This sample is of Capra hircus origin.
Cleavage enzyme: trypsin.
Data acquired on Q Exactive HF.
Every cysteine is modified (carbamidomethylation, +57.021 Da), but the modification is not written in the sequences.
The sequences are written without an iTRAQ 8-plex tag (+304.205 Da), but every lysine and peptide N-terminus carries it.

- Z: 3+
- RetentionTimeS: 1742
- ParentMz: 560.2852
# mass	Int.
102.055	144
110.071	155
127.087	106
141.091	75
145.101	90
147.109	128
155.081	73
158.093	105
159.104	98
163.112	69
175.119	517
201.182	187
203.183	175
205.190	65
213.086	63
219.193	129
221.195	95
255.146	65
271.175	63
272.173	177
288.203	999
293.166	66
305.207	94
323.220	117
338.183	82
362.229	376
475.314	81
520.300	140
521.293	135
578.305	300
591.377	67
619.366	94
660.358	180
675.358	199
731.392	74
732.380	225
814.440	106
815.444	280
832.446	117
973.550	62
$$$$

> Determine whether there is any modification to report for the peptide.
The answer is no.

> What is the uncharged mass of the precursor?
Take the m/z, subtract 1.00728, multiply what remains by 3, and you get 1677.834 Da.

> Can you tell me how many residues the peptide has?
Its length is 16 residues.

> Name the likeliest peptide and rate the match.
1) GPGSGASEGPGGAFAR (confidence 0.99)

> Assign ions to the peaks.
175.12 -> y1, 578.31 -> y6, 732.38 -> y8, 675.36 -> y7, 660.36 -> b5, 102.06 -> Imm-E, 158.09 -> y1-NH3, 338.18 -> y7^2

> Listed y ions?
y1, y6, y7 and y8.

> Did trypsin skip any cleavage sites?
No missed cleavages.

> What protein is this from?
WASH complex subunit 1 (WASHC1, A0A452EG03), residues 446 to 461; number of other genes with the same peptide: 4.

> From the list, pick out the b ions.
b5.